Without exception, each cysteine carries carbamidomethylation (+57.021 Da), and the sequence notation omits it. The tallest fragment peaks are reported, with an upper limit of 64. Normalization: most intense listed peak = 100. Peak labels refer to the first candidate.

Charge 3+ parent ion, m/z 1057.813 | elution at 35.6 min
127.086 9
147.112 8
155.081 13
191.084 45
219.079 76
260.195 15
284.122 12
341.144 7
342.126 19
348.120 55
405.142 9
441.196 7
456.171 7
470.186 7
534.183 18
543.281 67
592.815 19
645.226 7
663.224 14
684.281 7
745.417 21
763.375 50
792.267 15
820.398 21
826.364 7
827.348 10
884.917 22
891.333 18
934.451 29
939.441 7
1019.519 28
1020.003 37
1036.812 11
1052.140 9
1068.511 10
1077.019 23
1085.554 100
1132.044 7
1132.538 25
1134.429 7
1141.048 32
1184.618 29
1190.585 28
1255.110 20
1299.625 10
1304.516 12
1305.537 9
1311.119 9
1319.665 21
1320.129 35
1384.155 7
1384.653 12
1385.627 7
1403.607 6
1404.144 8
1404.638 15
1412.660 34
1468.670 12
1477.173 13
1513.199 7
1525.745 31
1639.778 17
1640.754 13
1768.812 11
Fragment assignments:
147.112  y1 +K
260.195  y2 +I
745.417  y6
1085.554  y9 +PQD
543.281  y9^2
1184.618  y10 +V
592.815  y10^2
1525.745  y13 +PED
763.375  y13^2
1639.778  y14 +N
820.398  y14^2
1768.812  y15 +E
884.917  y15^2
934.451  y16^2 +V
1077.019  y19^2 +DGI
1141.048  y20^2 +Q
1190.585  y21^2 +V
1255.110  y22^2 +E
1384.155  y24^2 +EE
1412.660  y25^2 +G
1477.173  y26^2 +E
219.079  b2 +M(+15.99)A
348.120  b3 +E
405.142  b4 +G
534.183  b5 +E
663.224  b6 +E
792.267  b7 +E
891.333  b8 +V
1134.429  b10 +QD
1304.516  b12 +GI
1403.607  b13 +V
1132.044  y20-18^2
1132.538  y20-17^2
1311.119  y23-17^2
1404.144  y25-17^2
1468.670  y26-17^2
155.081  b2-64
284.122  b3-64
341.144  b4-64
470.186  b5-64
191.084  a2
1052.140  precursor-17^3
342.126  internal PED
441.196  internal PEDV
456.171  internal NPED
1384.653  y24^2 13C
1404.638  y25-17^2 13C
Suggested sequence: M(+15.99)AEGEEEVQDGIVENPEDVPQDERAEIK (near certain, 99%)
PTMs: oxidation on M1
Chemical formula: C130H207N35O55S
Theoretical neutral mass: 3170.4197 Da
Share of listed intensity explained: 82%
Backbone bonds with an ion: 18 of 27
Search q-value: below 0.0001
Species: Caenorhabditis elegans
Residues whose order the peaks leave open: M1-A2, G11-I12, P16-D18, P20-D22, E23-E26

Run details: The sample is from Caenorhabditis elegans. Conditions of this sample: material: embryos; treatment: heat stress (26 °C); extract: GFP-Trap immunoprecipitation. The peptides come from proteins digested with trypsin. Spectra were recorded on Orbitrap Exploris 480 using HCD fragmentation.